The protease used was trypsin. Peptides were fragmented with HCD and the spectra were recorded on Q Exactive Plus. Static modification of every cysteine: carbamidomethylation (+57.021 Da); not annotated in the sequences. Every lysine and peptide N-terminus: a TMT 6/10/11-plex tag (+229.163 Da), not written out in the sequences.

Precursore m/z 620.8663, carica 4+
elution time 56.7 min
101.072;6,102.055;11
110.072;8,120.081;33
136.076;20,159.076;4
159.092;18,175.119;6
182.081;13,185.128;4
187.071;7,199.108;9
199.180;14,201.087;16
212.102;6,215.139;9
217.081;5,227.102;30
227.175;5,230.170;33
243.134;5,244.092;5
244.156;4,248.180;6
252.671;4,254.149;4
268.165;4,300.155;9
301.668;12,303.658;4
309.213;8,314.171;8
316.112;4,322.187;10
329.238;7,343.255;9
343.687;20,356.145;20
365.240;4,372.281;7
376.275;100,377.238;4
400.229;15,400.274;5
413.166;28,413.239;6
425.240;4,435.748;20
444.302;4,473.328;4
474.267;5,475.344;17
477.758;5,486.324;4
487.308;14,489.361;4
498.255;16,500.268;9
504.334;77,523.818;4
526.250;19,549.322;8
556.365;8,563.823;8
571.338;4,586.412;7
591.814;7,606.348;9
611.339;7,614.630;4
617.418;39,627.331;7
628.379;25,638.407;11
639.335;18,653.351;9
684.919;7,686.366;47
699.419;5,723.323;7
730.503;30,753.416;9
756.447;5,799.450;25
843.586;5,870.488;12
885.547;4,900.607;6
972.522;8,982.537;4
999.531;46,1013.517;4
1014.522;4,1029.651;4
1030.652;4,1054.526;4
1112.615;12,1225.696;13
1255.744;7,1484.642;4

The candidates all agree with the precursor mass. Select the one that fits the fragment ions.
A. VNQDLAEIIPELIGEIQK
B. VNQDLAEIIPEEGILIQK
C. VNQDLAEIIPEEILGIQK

Best fit: B

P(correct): 99%
Peaks accounted for:
376.275 → y1+
504.334 → y2+
252.671 → y2++
617.418 → y3+
309.213 → y3++
730.503 → y4+
843.586 → y5+
900.607 → y6+
1029.651 → y7+
1255.744 → y9+
628.379 → y9++
684.919 → y10++
329.238 → b1+
571.338 → b3+
686.366 → b4+
799.450 → b5+
870.488 → b6+
999.531 → b7+
1112.615 → b8+
1225.696 → b9+
486.324 → y2-H2O+
487.308 → y2-NH3+
244.156 → y2-NH3++
159.076 → internal-EG-CO
185.128 → internal-LA
187.071 → internal-EG
199.108 → internal-PE-CO
199.180 → internal-II-CO
201.087 → internal-AE
215.139 → internal-EI-CO
227.102 → internal-PE
227.175 → internal-II
243.134 → internal-EI
244.092 → internal-QD
300.155 → internal-DLA
314.171 → internal-LAE
316.112 → internal-EEG
356.145 → internal-PEE
413.166 → internal-PEEG
413.239 → internal-EGIL
526.250 → internal-PEEGI
639.335 → internal-PEEGIL
101.072 → immonium Q
102.055 → immonium E
230.170 → whole tag
1030.652 → y7+ 13C